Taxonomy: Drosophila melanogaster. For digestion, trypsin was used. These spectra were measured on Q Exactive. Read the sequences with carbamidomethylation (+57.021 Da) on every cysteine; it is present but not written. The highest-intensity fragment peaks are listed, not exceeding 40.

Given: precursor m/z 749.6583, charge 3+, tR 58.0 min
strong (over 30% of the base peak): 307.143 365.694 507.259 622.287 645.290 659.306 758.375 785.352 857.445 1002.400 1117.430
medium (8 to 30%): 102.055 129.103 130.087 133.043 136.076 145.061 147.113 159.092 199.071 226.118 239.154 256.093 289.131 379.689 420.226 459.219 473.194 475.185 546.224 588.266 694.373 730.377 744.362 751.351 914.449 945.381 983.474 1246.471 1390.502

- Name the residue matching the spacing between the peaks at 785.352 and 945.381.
  The spacing comes out at 160.029. That corresponds to cysteine (C) with carbamidomethylation, residue mass 160.031.

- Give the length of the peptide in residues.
  Residue count: 20.

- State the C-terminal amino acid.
  Lysine, K.

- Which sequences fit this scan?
  IPETM(ox)AVVGSEN(deam)GCYDSICK - 90%; alternatively IP(ox)ETMAVVGSEN(deam)GCYDSICK - 5%

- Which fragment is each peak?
  102.055 immonium E, 129.103 y1-H2O, 130.087 y1-NH3, 133.043 immonium C(cam), 136.076 immonium Y, 145.061 int(GS), 147.113 y1, 289.131 y2-H2O, 307.143 y2, 420.226 y3, 473.194 y7++, 475.185 int(PETM(ox)), 507.259 y4, 546.224 int(PETM(ox)A), 588.266 b5, 622.287 y5, 645.290 int(PETM(ox)AV), 659.306 b6, 694.373 b7-CH4SO, 730.377 a7, 758.375 b7, 785.352 y6, 857.445 b8, 945.381 y7, 1002.400 y8, 1117.430 y9, 1246.471 y10

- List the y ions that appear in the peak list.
  y1, y2, y3, y4, y5, y6, y7, y8, y9 and y10.

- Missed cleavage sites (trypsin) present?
  Zero missed sites.

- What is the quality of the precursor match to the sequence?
  Computed m/z 749.6587, giving -0.5 ppm error.